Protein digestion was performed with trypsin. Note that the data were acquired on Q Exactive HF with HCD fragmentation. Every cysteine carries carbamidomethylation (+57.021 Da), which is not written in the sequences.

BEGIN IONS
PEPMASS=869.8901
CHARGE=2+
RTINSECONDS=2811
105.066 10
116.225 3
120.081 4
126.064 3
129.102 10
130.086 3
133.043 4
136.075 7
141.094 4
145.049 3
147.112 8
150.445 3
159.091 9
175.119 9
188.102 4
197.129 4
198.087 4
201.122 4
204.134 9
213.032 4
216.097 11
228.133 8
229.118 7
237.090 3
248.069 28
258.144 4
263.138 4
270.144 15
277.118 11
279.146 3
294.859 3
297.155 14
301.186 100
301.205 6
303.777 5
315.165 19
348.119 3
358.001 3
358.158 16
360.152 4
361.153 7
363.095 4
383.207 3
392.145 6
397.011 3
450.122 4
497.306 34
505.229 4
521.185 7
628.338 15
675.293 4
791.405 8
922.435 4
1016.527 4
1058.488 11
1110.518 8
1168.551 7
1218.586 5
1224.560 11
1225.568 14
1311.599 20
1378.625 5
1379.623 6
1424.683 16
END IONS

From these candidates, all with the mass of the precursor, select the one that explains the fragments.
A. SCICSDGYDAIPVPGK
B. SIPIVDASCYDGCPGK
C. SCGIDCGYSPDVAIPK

The answer is A, SCICSDGYDAIPVPGK. b and y ions matched in the spectrum: 9 for A, 4 for B and 2 for C.

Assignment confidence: 0.99
Fragment matches:
mz,ion
129.102,y1-H2O
130.086,y1-NH3
133.043,imm(C(cam))
136.075,imm(Y)
147.112,y1
204.134,y2
248.069,b2
301.186,y3
361.153,b3
363.095,int(CSD)
497.306,y5
521.185,b4
1218.586,y12
1378.625,y13
1379.623,y13 isotope